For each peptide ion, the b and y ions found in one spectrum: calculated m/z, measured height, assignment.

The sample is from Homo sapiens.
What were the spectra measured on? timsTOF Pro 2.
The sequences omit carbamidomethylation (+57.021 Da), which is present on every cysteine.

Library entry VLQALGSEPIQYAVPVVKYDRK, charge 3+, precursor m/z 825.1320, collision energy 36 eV
303.214=26.1 y2
341.218=100.0 b3
404.737=96.7 y6++
412.255=65.2 b4
418.241=41.3 y3
454.272=54.3 y7++
502.798=58.7 y8++
525.340=68.5 b5
552.332=81.5 y9++
581.304=23.9 y4
582.361=22.8 b6
587.851=62.0 y10++
669.382=42.4 y11++
669.393=52.2 b7
709.399=26.1 y5
733.412=96.7 y12++
798.436=53.3 b8
808.468=45.7 y6
838.480=54.3 y14++
903.001=39.1 y15++
946.517=23.9 y16++
947.046=28.3 b18++
975.028=50.0 y17++
1004.589=72.8 y8
1031.570=25.0 y18++
1067.089=27.2 y19++
1103.657=58.7 y9
1131.118=26.1 y20++
1174.694=37.0 y10
1337.758=54.3 y11
1465.816=23.9 y12

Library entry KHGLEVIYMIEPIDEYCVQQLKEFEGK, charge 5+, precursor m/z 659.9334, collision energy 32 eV
333.177=50.4 y3
470.766=55.4 b8++
480.245=8.3 y4
536.286=100.0 b9++
592.828=19.0 b10++
609.288=18.2 y5
657.350=54.5 b11++
683.345=18.2 y11++
737.383=34.7 y6
777.462=8.3 b7
829.398=53.7 y13++
850.467=50.4 y7
886.912=30.6 y14++
940.525=20.7 b8
1071.566=84.3 b9
1106.584=11.6 y9
1178.564=20.7 y19++
1205.652=19.8 y10
1313.692=43.8 b11

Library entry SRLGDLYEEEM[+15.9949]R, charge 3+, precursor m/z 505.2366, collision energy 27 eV
322.154=11.5 y2
357.224=23.4 b3
451.197=9.2 y3
529.273=100.0 b5
580.240=19.2 y4
642.357=36.4 b6
709.282=28.3 y5
805.420=13.0 b7
872.345=3.8 y6
934.463=15.7 b8
1063.505=8.8 b9